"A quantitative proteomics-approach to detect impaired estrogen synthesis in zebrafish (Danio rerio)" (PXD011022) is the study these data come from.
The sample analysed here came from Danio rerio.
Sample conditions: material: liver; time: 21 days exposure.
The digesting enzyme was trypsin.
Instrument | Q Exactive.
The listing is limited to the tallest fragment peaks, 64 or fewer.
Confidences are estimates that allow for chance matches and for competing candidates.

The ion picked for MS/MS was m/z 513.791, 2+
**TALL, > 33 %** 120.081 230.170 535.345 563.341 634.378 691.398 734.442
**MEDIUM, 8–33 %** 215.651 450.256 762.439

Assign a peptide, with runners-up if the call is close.
[TMT6plex]-YGLAGAVF (confident)

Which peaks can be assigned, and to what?
120.081: Imm-F, 230.170: whole tag, 450.256: b2, 535.345: a3, 563.341: b3, 634.378: b4, 691.398: b5, 734.442: a6, 762.439: b6

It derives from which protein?
aldehyde dehydrogenase (NAD(+)) (aldh2.2, Q6TH48), residues 441 to 448.